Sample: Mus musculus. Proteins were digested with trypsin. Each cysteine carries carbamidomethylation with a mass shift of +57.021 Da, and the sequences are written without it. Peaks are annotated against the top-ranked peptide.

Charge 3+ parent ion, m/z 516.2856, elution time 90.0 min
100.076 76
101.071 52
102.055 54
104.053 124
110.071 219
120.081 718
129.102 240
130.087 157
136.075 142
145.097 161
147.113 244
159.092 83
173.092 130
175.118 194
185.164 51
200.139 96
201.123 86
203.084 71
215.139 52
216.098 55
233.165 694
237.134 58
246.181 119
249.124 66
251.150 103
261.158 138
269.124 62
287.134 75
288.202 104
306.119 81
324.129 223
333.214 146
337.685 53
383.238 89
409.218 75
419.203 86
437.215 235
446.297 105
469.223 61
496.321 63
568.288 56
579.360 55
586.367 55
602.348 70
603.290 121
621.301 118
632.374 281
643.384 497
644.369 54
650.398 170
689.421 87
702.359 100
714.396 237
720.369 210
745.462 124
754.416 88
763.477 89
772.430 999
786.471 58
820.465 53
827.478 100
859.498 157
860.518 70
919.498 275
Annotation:
y1 +K	147.113
y2 +V	246.181
y3 +H	383.238
y4 +I	496.321
y6 +AM(ox)	714.396
y7 +L	827.478
b3 +EGH	324.129
b4 +L	437.215
b6 +PS	621.301
b7 +V	720.369
y1-H2O	129.102
y1-NH3	130.087
y5-CH4SO	579.360
y6-CH4SO	650.398
y7-CH4SO	763.477
b3-H2O	306.119
b4-H2O	419.203
b6-H2O	603.290
b7-H2O	702.359
a1	102.055
a4	409.218
internal AM(ox)IH	469.223
imm. M	104.053
imm. H	110.071
First choice: EGHLPSVLAM(ox)IHVK, 0.99
Formula: C69H115N19O19S
Monoisotopic mass: 1545.8337 Da
Precursor error: +0.8 ppm
Explained intensity: 33%
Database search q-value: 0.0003
Source protein: Large neutral amino acids transporter small subunit 2 (Slc7a8, Q9QXW9)
Protein positions: 346-359
Protein's organism: Mus musculus